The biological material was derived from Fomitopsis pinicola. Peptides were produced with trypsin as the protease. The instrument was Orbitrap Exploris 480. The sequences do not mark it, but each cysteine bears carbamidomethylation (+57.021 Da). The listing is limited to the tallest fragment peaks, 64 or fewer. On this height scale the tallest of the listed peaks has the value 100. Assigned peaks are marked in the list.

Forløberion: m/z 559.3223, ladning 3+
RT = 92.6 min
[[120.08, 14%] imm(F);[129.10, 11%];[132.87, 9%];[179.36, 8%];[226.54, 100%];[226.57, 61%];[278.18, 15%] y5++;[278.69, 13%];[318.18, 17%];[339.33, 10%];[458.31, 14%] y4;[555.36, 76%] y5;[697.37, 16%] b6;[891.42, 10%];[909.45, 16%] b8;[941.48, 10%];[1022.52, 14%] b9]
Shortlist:
1. LGEIHFPDLVPGLLR | 0.90
Chemical formula: C79H126N20O20
Share of listed intensity explained: 40%
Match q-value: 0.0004
Protein: TOG domain-containing protein (FOMPIDRAFT_128315, S8DZQ3)
Order not shown by the fragments: L1-F6, P7-D8, G12-R15